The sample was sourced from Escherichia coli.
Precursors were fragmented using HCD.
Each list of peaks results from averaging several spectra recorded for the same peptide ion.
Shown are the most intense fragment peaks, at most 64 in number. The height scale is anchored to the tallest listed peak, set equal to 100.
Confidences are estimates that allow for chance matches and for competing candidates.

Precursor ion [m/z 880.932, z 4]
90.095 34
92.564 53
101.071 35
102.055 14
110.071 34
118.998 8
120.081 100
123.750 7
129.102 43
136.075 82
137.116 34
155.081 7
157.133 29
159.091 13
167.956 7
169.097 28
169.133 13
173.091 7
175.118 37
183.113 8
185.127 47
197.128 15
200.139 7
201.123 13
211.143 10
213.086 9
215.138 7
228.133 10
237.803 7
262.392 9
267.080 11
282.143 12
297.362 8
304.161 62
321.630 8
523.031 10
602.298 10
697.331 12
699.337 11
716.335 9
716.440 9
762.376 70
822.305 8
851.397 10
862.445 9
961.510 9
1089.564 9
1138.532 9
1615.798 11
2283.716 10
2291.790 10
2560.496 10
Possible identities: {"ALYCTEN(deam)NPPFDN(deam)GLLNAQLLQQAKPFVDER": "20%", "ALYCTENN(deam)PPFDN(deam)GLLNAQLLQQAKPFVDER": "15%", "ALYCTENNPPFDN(deam)GLLN(deam)AQLLQQAKPFVDER": "15%"}
Interpreted peaks for the leading candidate: 101.07 imm(Q), 102.06 imm(E), 120.08 imm(F), 136.08 imm(Y), 157.13 a2, 175.12 y1, 185.13 b2, 200.14 AK internal, 228.13 LN internal, 267.08 YC internal, 304.16 y2, 762.38 y6, 961.51 y8, 1089.56 y9